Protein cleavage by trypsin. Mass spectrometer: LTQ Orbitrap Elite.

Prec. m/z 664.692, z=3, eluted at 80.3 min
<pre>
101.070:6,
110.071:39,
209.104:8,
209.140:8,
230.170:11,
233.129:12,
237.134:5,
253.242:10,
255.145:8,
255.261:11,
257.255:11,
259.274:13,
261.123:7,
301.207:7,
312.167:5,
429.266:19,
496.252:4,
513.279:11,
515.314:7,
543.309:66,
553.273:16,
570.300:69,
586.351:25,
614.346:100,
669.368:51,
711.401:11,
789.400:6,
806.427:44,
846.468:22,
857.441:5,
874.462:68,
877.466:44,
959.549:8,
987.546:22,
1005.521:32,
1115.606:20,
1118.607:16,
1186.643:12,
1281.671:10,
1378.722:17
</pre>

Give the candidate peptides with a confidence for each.
1. [+229.1629]-AQNAPYLQAHVGPSGPR (prob. 99%)

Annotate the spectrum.
513.279 = y5, 570.300 = y6 +G, 669.368 = y7 +V, 806.427 = y8 +H, 877.466 = y9 +A, 1005.521 = y10 +Q, 1118.607 = y11 +L, 1281.671 = y12 +Y, 1378.722 = y13 +P, 301.207 = b1 +[+229.1629]-A, 429.266 = b2 +Q, 543.309 = b3 +N, 614.346 = b4 +A, 711.401 = b5 +P, 874.462 = b6 +Y, 987.546 = b7 +L, 1115.606 = b8 +Q, 1186.643 = b9 +A, 255.145 = y2-17, 312.167 = y3-17, 496.252 = y5-17, 553.273 = y6-17, 789.400 = y8-17, 857.441 = b6-17, 515.314 = a3, 586.351 = a4, 846.468 = a6, 959.549 = a7, 209.104 = int AH, 209.140 = int HV-28, 233.129 = int PY-28, 237.134 = int HV, 261.123 = int PY, 101.070 = imm Q, 110.071 = imm H, 230.170 = tag ion

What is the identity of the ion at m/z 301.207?
Ion: b1. m/z: 301.207. Corresponds to the first residue (A), charge 1+.

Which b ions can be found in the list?
b1, b2, b3, b4, b5, b6, b7, b8 and b9.

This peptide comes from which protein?
Collagen, type II, alpha (MGAL_10B034337, A0A8B6FD83), residues 163 to 179.

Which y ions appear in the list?
y5, y6, y7, y8, y9, y10, y11, y12 and y13.